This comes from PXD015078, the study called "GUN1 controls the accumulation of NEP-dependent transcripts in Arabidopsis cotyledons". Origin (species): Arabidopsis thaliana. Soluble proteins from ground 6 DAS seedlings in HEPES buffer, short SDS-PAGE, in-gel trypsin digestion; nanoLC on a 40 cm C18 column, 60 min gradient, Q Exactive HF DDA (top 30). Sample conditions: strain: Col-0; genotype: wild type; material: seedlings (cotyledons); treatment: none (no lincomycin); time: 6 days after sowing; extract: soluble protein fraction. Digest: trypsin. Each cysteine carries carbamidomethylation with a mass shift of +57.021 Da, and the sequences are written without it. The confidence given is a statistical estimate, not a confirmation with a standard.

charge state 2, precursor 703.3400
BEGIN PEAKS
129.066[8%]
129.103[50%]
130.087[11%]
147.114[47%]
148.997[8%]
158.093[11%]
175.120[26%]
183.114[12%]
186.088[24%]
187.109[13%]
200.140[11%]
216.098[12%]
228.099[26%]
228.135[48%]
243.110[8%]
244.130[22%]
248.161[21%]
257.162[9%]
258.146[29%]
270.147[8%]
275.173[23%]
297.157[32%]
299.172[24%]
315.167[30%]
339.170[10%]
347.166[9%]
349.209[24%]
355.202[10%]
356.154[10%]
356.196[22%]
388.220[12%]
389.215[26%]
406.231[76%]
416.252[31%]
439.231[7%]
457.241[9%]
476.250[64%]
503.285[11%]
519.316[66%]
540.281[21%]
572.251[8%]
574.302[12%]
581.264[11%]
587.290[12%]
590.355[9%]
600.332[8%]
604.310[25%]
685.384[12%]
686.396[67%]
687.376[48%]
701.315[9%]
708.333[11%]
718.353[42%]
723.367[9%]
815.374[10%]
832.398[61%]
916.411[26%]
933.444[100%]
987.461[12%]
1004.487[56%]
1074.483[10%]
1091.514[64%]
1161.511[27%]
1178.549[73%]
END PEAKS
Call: AGVSSATNNQSNQK - 0.99
Mods: none | Chemical formula: C54H92N20O24 | Bond coverage: 12 of 13 | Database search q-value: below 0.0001 | Measured neutral mass: 1404.665 Da | Residues whose order the peaks leave open: A1-G2
Assignments: y1 147.11, y2 275.17, y3 389.22, y4 476.25, y5 604.31, y6 718.35, y7 832.40, y8 933.44, y9 1004.49, y10 1091.51, y11 1178.55, b2 129.07, b3 228.14, b4 315.17, y1-H2O 129.10, y1-NH3 130.09, y2-H2O 257.16, y2-NH3 258.15, y7-NH3 815.37, y8-NH3 916.41, y9-NH3 987.46, y10-NH3 1074.48, y11-NH3 1161.51, y11-NH3 2+ 581.26, b4-H2O 297.16, a3 200.14, internal-VS 187.11, internal-TN 216.10, internal-NQ 243.11, internal-GVS 244.13